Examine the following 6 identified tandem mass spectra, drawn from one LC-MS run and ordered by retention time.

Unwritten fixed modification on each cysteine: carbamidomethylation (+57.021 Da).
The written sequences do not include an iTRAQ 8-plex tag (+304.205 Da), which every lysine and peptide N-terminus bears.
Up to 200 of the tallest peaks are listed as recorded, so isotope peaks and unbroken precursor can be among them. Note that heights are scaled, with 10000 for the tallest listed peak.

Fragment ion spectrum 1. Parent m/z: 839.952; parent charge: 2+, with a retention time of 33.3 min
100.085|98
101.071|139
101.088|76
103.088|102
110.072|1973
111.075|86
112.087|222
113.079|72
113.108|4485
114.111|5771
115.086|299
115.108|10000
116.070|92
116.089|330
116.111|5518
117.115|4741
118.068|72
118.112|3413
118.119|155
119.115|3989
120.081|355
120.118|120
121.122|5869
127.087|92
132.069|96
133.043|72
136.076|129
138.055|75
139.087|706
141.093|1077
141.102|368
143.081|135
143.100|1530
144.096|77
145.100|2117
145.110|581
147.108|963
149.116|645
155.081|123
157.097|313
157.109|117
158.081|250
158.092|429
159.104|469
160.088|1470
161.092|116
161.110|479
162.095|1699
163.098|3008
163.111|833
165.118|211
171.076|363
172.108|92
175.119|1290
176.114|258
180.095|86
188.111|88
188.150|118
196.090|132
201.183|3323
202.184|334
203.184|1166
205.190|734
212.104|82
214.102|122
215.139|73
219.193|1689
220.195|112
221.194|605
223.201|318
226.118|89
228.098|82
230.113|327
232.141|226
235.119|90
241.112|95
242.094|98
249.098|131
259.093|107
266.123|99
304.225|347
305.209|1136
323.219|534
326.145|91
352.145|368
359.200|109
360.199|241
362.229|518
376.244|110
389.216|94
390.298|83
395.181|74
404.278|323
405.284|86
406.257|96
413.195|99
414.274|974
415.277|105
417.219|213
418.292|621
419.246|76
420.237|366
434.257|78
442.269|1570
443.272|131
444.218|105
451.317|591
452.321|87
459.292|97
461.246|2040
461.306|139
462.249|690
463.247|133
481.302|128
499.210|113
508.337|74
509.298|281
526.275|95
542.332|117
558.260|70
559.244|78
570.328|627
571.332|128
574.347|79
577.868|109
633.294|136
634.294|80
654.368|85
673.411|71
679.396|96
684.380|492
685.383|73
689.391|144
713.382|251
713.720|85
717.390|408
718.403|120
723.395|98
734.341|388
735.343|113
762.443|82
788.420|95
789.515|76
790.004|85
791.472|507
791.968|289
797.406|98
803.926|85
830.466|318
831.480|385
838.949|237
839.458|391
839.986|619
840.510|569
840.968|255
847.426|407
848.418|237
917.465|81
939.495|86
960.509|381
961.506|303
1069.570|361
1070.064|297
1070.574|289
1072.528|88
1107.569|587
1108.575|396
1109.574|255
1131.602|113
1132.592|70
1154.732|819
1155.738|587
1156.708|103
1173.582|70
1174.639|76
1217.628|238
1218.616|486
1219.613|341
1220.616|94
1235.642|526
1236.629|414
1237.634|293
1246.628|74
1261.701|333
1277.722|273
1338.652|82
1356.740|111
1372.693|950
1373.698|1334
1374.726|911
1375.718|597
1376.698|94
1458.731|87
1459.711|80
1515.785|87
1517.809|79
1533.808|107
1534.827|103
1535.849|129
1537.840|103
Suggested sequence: HQFLLTGDTQGR via the M+2 peak - firm
Intensity explained: 56% | Cleavages seen: 10 of 11
Peak labels:
ion	m/z
imm Q	101.071
imm H	110.072
imm H isotope	111.075
imm R-NH3	112.087
reporter ion	113.108
reporter ion	114.111
reporter ion	115.108
reporter ion	116.111
reporter ion	117.115
reporter ion	118.112
reporter ion	118.119
reporter ion	119.115
reporter ion	120.118
reporter ion	121.122
y1-H2O	157.109
y1-NH3	158.092
y1	175.119
y2	232.141
whole tag	305.209
y3	360.199
int(QFL)	389.216
a1	414.274
a1 isotope	415.277
b1	442.269
b1 isotope	443.272
y4-NH3	444.218
y4	461.246
y4 isotope	462.249
a2	542.332
y5-H2O	558.260
y5-NH3	559.244
b2	570.328
b2 isotope	571.332
y6	633.294
y6 isotope	634.294
a3	689.391
b3	717.390
b10 2+	723.395
y7	734.341
y7 isotope	735.343
b4	830.466
prec 2+	838.949
prec 2+ isotope	839.458
y8	847.426
y9	960.509
y9 isotope	961.506
y10	1107.569
y10 isotope	1108.575
y10 2nd isotope	1109.574
y11-H2O	1217.628
y11-NH3	1218.616
y11-NH3 isotope	1219.613
y11-NH3 2nd isotope	1220.616
y11	1235.642

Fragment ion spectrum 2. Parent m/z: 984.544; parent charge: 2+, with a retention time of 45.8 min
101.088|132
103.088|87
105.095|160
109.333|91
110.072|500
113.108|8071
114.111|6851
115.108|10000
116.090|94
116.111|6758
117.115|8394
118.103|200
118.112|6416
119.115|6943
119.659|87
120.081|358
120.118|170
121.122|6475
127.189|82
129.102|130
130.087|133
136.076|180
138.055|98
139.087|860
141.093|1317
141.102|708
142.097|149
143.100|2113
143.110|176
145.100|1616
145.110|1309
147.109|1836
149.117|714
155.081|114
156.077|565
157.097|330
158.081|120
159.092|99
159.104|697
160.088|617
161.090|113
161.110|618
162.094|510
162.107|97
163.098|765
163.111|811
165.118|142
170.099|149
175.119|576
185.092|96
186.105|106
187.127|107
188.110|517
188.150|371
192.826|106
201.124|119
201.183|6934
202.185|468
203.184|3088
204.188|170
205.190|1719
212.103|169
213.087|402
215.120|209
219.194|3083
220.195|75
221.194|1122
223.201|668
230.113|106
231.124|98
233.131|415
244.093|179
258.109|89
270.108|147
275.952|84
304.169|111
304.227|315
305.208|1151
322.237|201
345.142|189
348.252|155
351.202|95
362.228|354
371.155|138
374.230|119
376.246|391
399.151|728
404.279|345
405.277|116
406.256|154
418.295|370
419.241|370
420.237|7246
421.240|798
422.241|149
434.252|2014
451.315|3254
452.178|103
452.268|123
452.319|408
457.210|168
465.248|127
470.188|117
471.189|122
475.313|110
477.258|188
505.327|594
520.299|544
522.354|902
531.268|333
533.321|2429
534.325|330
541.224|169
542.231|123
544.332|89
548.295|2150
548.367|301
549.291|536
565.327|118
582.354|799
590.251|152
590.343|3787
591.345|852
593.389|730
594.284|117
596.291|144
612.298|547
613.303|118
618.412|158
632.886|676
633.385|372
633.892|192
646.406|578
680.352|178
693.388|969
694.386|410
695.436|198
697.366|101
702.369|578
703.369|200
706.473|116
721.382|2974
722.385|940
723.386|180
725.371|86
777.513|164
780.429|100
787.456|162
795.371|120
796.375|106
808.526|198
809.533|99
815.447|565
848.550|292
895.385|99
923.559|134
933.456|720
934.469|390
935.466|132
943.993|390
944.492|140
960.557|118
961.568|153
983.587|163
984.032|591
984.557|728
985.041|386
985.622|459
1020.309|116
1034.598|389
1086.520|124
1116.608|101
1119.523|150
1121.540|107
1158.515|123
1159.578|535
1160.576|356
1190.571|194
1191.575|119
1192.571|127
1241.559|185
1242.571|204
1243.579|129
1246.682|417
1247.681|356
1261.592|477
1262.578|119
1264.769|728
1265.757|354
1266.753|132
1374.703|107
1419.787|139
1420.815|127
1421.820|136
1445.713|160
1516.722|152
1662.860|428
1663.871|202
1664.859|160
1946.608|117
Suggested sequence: DLGMPDGEAALAAK via the M+1 peak - firm
Intensity explained: 60% | Cleavages seen: 11 of 13
Peak labels:
ion	m/z
reporter ion	113.108
reporter ion	114.111
reporter ion	115.108
reporter ion	116.111
reporter ion	117.115
reporter ion	118.103
reporter ion	118.112
reporter ion	119.115
reporter ion	120.118
reporter ion	121.122
int(GEA)	258.109
int(PDG)	270.108
whole tag	305.208
int(PDGE)	399.151
b1	420.237
b1 isotope	421.240
b1 2nd isotope	422.241
y1	451.315
y1 isotope	452.319
int(PDGEA)	470.188
a2	505.327
y2	522.354
b2	533.321
b2 isotope	534.325
int(PDGEAA)	541.224
int(PDGEAA) isotope	542.231
b3	590.343
b3 isotope	591.345
y3	593.389
y11-H2O 2+	680.352
a4	693.388
a4 isotope	694.386
y4	706.473
b4	721.382
b4 isotope	722.385
b4 2nd isotope	723.386
y5	777.513
y6	848.550
b6	933.456
y7-NH3	960.557
y7-NH3 isotope	961.568
prec 2+	984.032
y8	1034.598
b8	1119.523
b9	1190.571
b9 isotope	1191.575
b9 2nd isotope	1192.571
y10	1246.682
y10 isotope	1247.681
b10	1261.592
b11	1374.703
b12	1445.713

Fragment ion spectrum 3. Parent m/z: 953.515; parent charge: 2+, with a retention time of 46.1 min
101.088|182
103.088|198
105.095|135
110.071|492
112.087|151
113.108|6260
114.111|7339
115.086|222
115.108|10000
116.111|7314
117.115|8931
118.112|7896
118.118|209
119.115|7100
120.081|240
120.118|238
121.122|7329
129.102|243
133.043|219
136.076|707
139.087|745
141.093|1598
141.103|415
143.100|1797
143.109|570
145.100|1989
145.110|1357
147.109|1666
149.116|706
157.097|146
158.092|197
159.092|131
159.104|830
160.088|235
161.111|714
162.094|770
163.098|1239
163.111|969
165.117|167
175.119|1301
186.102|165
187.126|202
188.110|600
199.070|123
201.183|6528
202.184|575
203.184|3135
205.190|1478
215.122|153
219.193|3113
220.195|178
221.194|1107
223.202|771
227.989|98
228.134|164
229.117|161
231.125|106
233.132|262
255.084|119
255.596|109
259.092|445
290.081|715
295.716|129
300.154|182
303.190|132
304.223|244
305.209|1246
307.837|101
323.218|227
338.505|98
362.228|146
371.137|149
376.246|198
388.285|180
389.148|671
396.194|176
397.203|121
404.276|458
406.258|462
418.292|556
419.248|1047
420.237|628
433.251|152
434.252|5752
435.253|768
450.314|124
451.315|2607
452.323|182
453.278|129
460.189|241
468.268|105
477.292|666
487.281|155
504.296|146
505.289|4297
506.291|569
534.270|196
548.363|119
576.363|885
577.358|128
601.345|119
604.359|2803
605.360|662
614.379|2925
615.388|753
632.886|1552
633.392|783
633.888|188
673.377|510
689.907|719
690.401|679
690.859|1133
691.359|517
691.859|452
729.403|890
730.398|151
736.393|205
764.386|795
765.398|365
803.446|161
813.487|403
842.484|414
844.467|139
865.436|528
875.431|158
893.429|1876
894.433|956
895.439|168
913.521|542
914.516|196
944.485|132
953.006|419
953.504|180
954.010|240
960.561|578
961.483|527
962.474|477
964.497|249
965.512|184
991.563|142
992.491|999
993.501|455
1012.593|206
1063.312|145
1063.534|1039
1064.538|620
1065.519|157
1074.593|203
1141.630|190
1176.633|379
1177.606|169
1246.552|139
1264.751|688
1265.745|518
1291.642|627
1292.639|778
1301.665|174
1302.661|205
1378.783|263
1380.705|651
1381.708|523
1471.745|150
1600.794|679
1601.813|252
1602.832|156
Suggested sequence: EAVCEVALDYK via the M+1 peak - firm
Intensity explained: 63% | Cleavages seen: 10 of 10
Peak labels:
ion	m/z
reporter ion	113.108
reporter ion	114.111
reporter ion	115.108
reporter ion	116.111
reporter ion	117.115
reporter ion	118.112
reporter ion	118.118
reporter ion	119.115
reporter ion	120.118
reporter ion	121.122
imm C(cam)	133.043
imm Y	136.076
int(EVA)	300.154
whole tag	305.209
int(VCE-H2O)	371.137
int(VCE)	389.148
a1	406.258
b1	434.252
b1 isotope	435.253
y1	451.315
y1 isotope	452.323
a2	477.292
b2-H2O	487.281
b2	505.289
b2 isotope	506.291
a3	576.363
b3	604.359
b3 isotope	605.360
y2	614.379
y2 isotope	615.388
y3	729.403
y10 2+	736.393
b4	764.386
y4	842.484
a5	865.436
b5	893.429
b5 isotope	894.433
b5 2nd isotope	895.439
y5	913.521
y5 isotope	914.516
prec 2+	953.006
prec 2+ isotope	953.504
prec 2+ 2nd isotope	954.010
a6	964.497
b6	992.491
b6 isotope	993.501
y6	1012.593
b7	1063.534
b7 isotope	1064.538
y7	1141.630
b9	1291.642
b9 isotope	1292.639
y8	1301.665
y8 isotope	1302.661

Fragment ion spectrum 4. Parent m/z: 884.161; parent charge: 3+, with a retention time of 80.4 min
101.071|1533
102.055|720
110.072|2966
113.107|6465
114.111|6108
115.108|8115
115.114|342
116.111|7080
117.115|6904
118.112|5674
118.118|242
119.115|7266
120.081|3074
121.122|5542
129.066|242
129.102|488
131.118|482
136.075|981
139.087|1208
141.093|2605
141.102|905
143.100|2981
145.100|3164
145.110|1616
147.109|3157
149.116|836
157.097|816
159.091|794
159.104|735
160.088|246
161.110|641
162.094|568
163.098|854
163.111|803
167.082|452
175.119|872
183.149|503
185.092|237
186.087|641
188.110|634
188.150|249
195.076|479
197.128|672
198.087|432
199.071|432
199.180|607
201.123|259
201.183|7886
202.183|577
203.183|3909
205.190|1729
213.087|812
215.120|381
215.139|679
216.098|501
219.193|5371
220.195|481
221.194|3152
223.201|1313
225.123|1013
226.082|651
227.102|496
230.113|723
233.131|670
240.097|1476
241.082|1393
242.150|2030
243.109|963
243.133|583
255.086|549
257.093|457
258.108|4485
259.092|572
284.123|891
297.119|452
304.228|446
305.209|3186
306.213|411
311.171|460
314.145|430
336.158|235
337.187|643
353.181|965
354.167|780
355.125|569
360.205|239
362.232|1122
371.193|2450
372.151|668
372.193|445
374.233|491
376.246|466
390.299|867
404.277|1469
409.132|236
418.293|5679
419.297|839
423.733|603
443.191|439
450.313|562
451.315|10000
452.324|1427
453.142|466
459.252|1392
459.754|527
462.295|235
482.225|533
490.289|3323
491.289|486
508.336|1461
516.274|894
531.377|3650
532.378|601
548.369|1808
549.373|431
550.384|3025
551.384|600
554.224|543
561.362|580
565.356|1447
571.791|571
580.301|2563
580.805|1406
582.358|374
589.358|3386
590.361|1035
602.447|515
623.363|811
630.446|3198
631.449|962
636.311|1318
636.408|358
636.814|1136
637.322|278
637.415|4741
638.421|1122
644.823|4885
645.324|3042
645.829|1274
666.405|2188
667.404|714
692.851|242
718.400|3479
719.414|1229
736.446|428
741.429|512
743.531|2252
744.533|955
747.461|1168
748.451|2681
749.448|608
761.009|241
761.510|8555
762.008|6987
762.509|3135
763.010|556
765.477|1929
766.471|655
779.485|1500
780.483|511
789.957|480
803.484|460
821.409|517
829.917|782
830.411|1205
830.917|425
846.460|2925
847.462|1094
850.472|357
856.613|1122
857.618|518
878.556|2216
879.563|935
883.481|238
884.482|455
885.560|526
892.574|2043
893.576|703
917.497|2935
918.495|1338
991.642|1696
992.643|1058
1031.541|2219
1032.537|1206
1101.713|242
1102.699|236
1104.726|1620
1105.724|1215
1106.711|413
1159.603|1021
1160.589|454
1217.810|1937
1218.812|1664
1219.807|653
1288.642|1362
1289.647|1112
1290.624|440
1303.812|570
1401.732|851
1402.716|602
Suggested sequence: GQVEQANQELQELIQSVK via the M+1 peak - firm
Intensity explained: 41% | Cleavages seen: 16 of 17
Peak labels:
ion	m/z
imm Q	101.071
imm E	102.055
reporter ion	113.107
reporter ion	114.111
reporter ion	115.108
reporter ion	115.114
reporter ion	116.111
reporter ion	117.115
reporter ion	118.112
reporter ion	118.118
reporter ion	119.115
reporter ion	121.122
whole tag	305.209
whole tag isotope	306.213
int(QAN)	314.145
int(QEL-H2O)	353.181
b1	362.232
int(QEL)	371.193
int(NQE)	372.151
int(QEL) isotope	372.193
y4-H2O 2+	374.233
y1	451.315
a2	462.295
b2	490.289
b2 isotope	491.289
y2-H2O	532.378
y2	550.384
y2 isotope	551.384
a3	561.362
b3	589.358
b3 isotope	590.361
y3	637.415
y3 isotope	638.421
b4	718.400
y4-H2O	747.461
y4-NH3	748.451
y4-NH3 isotope	749.448
y4	765.477
b5	846.460
b5 isotope	847.462
y5	878.556
y5 isotope	879.563
b6	917.497
b6 isotope	918.495
y6	991.642
y6 isotope	992.643
b7	1031.541
b7 isotope	1032.537
b8	1159.603
b9	1288.642
b9 isotope	1289.647
b10	1401.732

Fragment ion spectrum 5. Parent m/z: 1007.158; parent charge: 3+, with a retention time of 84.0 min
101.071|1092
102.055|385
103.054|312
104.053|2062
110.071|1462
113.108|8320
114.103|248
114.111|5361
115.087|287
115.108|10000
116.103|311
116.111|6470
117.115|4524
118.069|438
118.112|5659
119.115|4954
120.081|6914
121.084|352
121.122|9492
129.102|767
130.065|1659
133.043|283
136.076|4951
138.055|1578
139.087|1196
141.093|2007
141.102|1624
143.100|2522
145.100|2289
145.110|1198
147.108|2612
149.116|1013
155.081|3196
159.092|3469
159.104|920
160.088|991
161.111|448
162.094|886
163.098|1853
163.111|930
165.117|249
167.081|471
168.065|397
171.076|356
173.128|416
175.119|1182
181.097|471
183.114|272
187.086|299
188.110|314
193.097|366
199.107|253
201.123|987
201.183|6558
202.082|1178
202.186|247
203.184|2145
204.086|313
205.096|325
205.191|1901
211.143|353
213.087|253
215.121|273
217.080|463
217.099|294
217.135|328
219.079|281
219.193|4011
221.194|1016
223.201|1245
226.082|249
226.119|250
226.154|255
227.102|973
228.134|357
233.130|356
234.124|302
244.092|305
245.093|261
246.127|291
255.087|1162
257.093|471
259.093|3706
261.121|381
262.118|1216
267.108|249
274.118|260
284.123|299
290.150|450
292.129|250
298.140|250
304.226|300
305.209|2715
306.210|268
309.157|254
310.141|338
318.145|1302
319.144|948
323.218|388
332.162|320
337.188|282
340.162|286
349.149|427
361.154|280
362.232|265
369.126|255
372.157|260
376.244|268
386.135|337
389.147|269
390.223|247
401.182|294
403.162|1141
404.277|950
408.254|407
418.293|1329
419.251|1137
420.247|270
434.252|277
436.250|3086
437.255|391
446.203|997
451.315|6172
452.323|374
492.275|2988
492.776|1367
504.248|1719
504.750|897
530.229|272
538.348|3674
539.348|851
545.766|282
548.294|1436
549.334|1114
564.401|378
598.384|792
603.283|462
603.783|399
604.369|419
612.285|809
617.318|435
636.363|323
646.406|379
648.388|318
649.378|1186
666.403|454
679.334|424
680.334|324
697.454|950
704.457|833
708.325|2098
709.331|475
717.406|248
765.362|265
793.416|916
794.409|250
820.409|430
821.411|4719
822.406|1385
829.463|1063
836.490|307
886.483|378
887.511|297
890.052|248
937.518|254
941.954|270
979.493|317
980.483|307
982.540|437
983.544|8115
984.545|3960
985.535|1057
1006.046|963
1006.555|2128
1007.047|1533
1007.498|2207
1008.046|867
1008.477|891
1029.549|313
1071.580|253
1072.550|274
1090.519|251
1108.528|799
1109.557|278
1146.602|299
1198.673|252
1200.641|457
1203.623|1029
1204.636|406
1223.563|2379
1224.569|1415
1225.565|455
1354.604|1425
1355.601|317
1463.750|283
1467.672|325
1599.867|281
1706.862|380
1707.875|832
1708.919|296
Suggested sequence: NECLWTDMLSNFGYPGYQSK via the M+1 peak - good
Intensity explained: 51% | Cleavages seen: 16 of 19
Peak labels:
ion	m/z
imm Q	101.071
imm E	102.055
imm M	104.053
reporter ion	113.108
reporter ion	114.103
reporter ion	114.111
reporter ion	115.108
reporter ion	116.103
reporter ion	116.111
reporter ion	117.115
reporter ion	118.112
reporter ion	119.115
reporter ion	121.122
imm C(cam)	133.043
imm Y	136.076
imm W	159.092
whole tag	305.209
whole tag isotope	306.210
int(GYP)	318.145
int(MLS)	332.162
int(SNF)	349.149
int(ECL)	403.162
b1	419.251
int(MLSN)	446.203
y1	451.315
y6 2+	492.275
y6 2+ isotope	492.776
y2	538.348
y2 isotope	539.348
b2	548.294
y3-H2O	648.388
y3-NH3	649.378
y3	666.403
b3	708.325
b3 isotope	709.331
a4	793.416
b4	821.411
y4	829.463
y5	886.483
y6	983.544
y6 isotope	984.545
b6-H2O	1090.519
b6	1108.528
y7	1146.602
y8	1203.623
y8 isotope	1204.636
b7	1223.563
b7 isotope	1224.569
b7 2nd isotope	1225.565
b8	1354.604
b8 isotope	1355.601
b9	1467.672

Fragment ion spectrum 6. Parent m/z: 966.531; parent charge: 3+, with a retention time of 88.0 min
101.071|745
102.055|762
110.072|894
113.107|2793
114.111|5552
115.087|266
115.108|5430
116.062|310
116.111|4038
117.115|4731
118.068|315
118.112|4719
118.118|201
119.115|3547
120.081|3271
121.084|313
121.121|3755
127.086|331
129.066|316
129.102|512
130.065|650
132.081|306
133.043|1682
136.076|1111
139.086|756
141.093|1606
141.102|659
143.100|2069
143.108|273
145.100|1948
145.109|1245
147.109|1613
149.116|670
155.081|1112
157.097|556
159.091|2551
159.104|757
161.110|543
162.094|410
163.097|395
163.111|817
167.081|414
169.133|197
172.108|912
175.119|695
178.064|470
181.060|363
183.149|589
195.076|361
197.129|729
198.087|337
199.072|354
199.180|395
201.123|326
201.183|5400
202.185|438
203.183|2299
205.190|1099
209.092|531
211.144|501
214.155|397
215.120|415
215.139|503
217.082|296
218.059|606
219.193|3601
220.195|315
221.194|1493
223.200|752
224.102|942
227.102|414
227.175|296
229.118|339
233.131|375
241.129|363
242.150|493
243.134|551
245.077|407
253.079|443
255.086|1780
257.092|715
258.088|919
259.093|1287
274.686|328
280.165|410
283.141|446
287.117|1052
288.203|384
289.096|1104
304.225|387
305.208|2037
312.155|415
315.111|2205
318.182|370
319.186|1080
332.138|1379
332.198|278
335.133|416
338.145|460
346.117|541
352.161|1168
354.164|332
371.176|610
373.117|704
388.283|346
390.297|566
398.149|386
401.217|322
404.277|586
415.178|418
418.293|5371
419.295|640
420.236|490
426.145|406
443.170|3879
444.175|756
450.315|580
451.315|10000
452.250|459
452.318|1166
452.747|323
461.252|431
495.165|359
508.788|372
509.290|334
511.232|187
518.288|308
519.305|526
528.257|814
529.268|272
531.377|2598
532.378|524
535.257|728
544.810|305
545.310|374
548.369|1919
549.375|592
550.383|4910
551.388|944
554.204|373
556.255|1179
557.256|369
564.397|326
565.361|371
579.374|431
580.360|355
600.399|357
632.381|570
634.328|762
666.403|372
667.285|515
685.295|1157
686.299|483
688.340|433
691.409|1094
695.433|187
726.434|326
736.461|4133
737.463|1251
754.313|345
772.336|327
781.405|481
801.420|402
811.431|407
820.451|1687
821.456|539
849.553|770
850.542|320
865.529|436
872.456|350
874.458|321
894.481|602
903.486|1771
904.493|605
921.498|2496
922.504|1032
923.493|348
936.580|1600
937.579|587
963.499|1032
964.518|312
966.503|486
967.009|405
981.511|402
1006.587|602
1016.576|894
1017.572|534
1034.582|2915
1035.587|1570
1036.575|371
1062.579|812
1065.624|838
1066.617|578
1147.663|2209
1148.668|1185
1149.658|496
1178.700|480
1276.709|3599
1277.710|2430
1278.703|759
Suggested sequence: LLCETLLEPGCQLESLWVK via the M+1 peak - firm
Intensity explained: 54% | Cleavages seen: 15 of 18
Peak labels:
ion	m/z
imm Q	101.071
imm E	102.055
reporter ion	113.107
reporter ion	114.111
reporter ion	115.108
reporter ion	116.111
reporter ion	117.115
reporter ion	118.112
reporter ion	118.118
reporter ion	119.115
reporter ion	121.121
imm C(cam)	133.043
imm W	159.091
int(PGC)	315.111
int(GCQ)	346.117
a1	390.297
b1	418.293
b1 isotope	419.295
int(PGCQ)	443.170
int(PGCQ) isotope	444.175
y1	451.315
y1 isotope	452.318
b2	531.377
y2-H2O	532.378
y2	550.383
y2 isotope	551.388
int(PGCQL)	556.255
int(PGCQL) isotope	557.256
int(PGCQLE)	685.295
int(PGCQLE) isotope	686.299
b3	691.409
y3	736.461
y3 isotope	737.463
b4	820.451
b4 isotope	821.456
y4	849.553
b5-H2O	903.486
b5-H2O isotope	904.493
b5	921.498
b5 isotope	922.504
y13-NH3 2+	923.493
y5	936.580
y5 isotope	937.579
a6	1006.587
b6-H2O	1016.576
b6-H2O isotope	1017.572
b6	1034.582
b6 isotope	1035.587
y6	1065.624
b7	1147.663
b7 isotope	1148.668
y7	1178.700
b8	1276.709
b8 isotope	1277.710
b8 2nd isotope	1278.703

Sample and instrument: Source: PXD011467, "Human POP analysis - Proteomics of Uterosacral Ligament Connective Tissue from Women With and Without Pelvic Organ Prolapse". The sample material stems from Homo sapiens. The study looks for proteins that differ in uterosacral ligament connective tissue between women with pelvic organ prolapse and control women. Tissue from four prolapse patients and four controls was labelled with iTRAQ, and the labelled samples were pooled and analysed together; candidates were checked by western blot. Experimental condition: material: uterosacral ligament connective tissue. Proteolysis: trypsin. The mass spectrometer was Q Exactive.